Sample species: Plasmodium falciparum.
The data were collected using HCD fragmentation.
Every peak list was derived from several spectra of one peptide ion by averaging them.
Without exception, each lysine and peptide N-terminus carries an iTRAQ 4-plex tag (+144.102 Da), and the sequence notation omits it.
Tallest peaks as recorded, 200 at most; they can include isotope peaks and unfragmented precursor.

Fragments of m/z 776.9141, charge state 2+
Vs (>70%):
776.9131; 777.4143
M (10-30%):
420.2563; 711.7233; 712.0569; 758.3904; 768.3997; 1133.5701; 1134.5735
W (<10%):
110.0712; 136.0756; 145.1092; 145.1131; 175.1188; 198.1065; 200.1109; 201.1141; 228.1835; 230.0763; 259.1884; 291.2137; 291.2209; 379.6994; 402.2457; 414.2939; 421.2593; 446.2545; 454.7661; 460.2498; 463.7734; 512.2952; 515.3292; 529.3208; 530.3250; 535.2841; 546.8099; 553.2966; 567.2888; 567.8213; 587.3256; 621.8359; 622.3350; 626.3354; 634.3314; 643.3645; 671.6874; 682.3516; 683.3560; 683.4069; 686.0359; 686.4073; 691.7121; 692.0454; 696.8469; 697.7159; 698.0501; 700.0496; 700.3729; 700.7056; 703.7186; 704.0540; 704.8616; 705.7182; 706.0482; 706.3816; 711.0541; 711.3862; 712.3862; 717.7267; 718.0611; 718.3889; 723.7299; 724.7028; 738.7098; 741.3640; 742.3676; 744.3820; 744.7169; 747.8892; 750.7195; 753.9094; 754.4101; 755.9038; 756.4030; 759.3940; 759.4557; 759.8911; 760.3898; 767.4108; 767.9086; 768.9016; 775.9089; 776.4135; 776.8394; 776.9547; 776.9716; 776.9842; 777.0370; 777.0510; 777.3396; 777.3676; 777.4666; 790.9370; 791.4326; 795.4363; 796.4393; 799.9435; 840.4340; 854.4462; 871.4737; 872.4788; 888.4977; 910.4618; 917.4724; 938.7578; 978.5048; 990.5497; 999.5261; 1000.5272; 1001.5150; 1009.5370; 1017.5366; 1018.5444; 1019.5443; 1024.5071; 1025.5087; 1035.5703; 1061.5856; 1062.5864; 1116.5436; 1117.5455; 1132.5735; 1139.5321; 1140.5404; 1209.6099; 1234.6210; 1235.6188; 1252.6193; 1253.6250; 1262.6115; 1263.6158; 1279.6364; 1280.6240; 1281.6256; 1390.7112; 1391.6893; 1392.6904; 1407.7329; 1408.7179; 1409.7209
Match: RIDNDLFDEK
Confidence: near certain
Formula: C62[13C]6H109N17[15N]2O22; Calculated monoisotopic mass: 1551.8137 Da
Ion assignments:
| m/z | ion |
|---|---|
| 776.9131 | parent²⁺ |
| 1133.5701 | b8 |
| 420.2563 | y2 |
| 1134.5735 | b8 iso1 |
| 758.3904 | b5 |
| 768.3997 | parent-NH3²⁺ |
| 529.3208 | b3 |
| 795.4363 | y5 |
| 768.9016 | parent-NH3²⁺ iso1 |
| 291.2137 | y1 |
| 1024.5071 | y7 |
| 402.2457 | y2-H2O |
| 145.1092 | whole tag |
| 1262.6115 | b9 |
| 767.9086 | parent-H2O²⁺ |
| 759.3940 | b5 iso1 |
| 682.3516 | y4 |
| 535.2841 | y3 |
| 1025.5087 | y7 iso1 |
| 1018.5444 | b7 |
| 421.2593 | y2 iso1 |
| 1252.6193 | y9 |
| 796.4393 | y5 iso1 |
| 741.3640 | b5-NH3 |
| 1263.6158 | b9 iso1 |
| 1116.5436 | b8-NH3 |
| 1139.5321 | y8 |
| 871.4737 | b6 |
| 512.2952 | b3-NH3 |
| 760.3898 | b5 iso2 |
| 1117.5455 | b8-NH3 iso1 |
| 742.3676 | b5-NH3 iso1 |
| 530.3250 | b3 iso1 |
| 683.3560 | y4 iso1 |
| 910.4618 | y6 |
| 1001.5150 | b7-NH3 |
| 626.3354 | b4-NH3 |
| 379.6994 | b5²⁺ |
| 1019.5443 | b7 iso1 |
| 1253.6250 | y9 iso1 |
| 990.5497 | a7 |
| 1235.6188 | a9 iso1 |
| 1140.5404 | y8 iso1 |
| 1234.6210 | a9 |
| 854.4462 | b6-NH3 |
| 643.3645 | b4 |
| 230.0763 | int(DN) |
| 567.2888 | b8²⁺ |
| 872.4788 | b6 iso1 |
| 414.2939 | b2 |